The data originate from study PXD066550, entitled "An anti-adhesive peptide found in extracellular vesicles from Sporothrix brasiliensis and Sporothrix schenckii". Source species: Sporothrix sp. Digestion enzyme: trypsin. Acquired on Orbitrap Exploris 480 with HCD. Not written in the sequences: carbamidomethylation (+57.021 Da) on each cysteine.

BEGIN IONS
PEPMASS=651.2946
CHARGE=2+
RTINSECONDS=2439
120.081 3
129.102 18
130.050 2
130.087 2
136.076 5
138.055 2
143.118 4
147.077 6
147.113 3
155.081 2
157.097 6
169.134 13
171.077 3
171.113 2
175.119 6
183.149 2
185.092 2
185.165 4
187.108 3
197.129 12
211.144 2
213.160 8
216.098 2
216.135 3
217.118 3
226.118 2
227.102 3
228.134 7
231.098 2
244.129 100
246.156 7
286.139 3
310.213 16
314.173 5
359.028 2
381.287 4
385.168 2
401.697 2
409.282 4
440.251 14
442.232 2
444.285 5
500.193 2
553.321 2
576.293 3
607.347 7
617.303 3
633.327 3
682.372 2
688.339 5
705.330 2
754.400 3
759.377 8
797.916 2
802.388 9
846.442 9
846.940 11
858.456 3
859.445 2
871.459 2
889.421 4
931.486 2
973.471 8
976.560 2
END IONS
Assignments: 802.388 (y7); 246.156 (y2); 175.119 (y1); 889.421 (y8); 171.077 (a2); 576.293 (y5); 401.697 (y7++); 705.330 (y6)
Candidates, best first:
  [-17.0265]-QSDVSPEAMQAR 90%
Elemental formula: C52H84N16O21S
Intensity explained: 10%
Source protein: G protein subunit beta (STE4, A0ABP0CF41)
Residues: 6-17
Residues whose order the peaks leave open: Q1-V4, A8-Q10